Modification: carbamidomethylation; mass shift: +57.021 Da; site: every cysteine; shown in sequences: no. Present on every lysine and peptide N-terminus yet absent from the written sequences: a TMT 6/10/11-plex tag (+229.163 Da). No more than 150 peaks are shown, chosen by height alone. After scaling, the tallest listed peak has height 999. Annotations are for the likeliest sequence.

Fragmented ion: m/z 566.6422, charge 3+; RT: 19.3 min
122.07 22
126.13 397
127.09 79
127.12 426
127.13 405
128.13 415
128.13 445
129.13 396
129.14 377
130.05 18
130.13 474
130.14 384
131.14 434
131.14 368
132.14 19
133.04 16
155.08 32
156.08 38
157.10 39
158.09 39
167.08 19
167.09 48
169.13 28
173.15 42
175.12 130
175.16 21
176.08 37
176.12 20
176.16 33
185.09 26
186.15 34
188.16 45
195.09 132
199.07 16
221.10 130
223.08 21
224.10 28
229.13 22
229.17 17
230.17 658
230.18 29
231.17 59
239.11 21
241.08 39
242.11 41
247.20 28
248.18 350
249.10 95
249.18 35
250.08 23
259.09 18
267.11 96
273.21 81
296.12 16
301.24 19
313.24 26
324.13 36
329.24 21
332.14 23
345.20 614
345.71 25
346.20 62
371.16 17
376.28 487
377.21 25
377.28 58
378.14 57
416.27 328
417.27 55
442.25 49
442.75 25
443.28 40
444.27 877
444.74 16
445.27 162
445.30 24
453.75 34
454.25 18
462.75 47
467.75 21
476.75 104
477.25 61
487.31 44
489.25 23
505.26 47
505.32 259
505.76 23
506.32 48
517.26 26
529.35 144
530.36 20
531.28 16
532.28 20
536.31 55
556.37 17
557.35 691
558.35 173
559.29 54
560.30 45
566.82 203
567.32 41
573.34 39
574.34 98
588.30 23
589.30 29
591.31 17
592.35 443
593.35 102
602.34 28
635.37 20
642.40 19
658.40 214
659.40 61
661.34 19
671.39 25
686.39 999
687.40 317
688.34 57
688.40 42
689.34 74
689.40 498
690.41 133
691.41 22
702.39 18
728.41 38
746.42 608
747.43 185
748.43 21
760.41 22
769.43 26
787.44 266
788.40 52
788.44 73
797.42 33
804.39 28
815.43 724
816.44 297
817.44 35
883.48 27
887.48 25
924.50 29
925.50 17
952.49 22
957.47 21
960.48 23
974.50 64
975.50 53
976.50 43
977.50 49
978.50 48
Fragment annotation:
mz,ion
376.28,y1 +K
505.32,y2 +E
592.35,y3 +S
689.40,y4 +P
746.42,y5 +G
883.48,y6 +H
442.25,y6^2+
345.20,b1 +D
444.27,b2 +V
557.35,b3 +I
686.39,b4 +E
815.43,b5 +E
952.49,b6 +H
476.75,b6^2+
505.26,b7^2+ +G
487.31,y2-H2O
574.34,y3-H2O
671.39,y4-H2O
728.41,y5-H2O
797.42,b5-H2O
467.75,b6-H2O^2+
588.30,b9-H2O^2+
416.27,a2
529.35,a3
658.40,a4
787.44,a5
924.50,a6
127.09,internal-GP-CO
155.08,internal-GP
157.10,internal-PS-CO
167.08,internal-PS-H2O
167.09,internal-HG-CO
185.09,internal-PS
195.09,internal-HG
224.10,internal-GPS-H2O
239.11,internal-EH-CO
241.08,internal-EE-H2O
242.11,internal-GPS
249.10,internal-EH-H2O
259.09,internal-EE
267.11,internal-EH
324.13,internal-EHG
371.16,internal-GPSE
230.17,whole tag
126.13,reporter
127.12,reporter
127.13,reporter
128.13,reporter
128.13,reporter
129.13,reporter
129.14,reporter
130.13,reporter
130.14,reporter
131.14,reporter
131.14,reporter
132.14,reporter 13C
231.17,whole tag 13C
346.20,b1 13C
377.28,y1 13C
417.27,a2 13C
442.75,y6^2+ 13C
445.27,b2 13C
477.25,b6^2+ 13C
505.76,b7^2+ 13C
506.32,y2 13C
530.36,a3 13C
558.35,b3 13C
593.35,y3 13C
659.40,a4 13C
687.40,b4 13C
688.40,b4 13C2
690.41,y4 13C
691.41,y4 13C2
747.43,y5 13C
748.43,y5 13C2
788.44,a5 13C
816.44,b5 13C
817.44,b5 13C2
925.50,a6 13C
Leading candidate: DVIEEHGPSEK
Certainty: firm
Competing matches: none found
Mods: only the fixed ones; Chemical formula: C68[13C]8H122N16[15N]2O25; Calculated mass: 1696.9038 Da; Error: +0.6 ppm; Measured neutral mass: 1696.905 Da

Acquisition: The sample is from Rattus norvegicus. The sample: material: whole brain. The digesting enzyme was trypsin. The instrument was Orbitrap Fusion, and the fragmentation method was HCD.